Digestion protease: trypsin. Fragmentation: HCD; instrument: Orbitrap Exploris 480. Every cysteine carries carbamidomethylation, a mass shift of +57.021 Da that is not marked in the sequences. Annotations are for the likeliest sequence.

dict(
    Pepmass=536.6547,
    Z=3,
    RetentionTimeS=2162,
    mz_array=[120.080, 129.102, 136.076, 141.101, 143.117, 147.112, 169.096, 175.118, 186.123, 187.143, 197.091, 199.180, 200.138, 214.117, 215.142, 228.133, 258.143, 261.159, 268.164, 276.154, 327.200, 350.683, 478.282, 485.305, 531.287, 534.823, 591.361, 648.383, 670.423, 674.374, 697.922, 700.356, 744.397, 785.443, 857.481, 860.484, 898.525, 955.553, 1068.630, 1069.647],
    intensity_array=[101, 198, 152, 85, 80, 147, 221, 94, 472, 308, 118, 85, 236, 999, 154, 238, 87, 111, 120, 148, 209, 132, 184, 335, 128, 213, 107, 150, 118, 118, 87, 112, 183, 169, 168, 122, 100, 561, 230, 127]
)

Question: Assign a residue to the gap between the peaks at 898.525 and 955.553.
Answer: The gap amounts to 57.028; the matching residue is glycine (G) at residue mass 57.021.

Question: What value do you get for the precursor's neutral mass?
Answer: Neutral mass: 1606.942 Da; formula: (m/z − 1.00728) × 3.

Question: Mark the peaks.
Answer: 129.102 -> y1-H2O, 147.112 -> y1, 186.123 -> a2, 197.091 -> b2-NH3, 200.138 -> internal NI-CO, 214.117 -> b2, 228.133 -> internal NI, 327.200 -> y6-NH3++, 478.282 -> y9++, 485.305 -> y4, 534.823 -> y10++, 591.361 -> y11++, 648.383 -> y12++, 670.423 -> y6, 697.922 -> y13++, 785.443 -> y7, 898.525 -> y8, 955.553 -> y9, 1068.630 -> y10

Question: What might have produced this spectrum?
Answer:
#1 VNVNIIGLDGKPQLK - 99%

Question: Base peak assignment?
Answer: Assignment for m/z 214.117: b2, i.e. the first 2 residues (VN), charge 1+.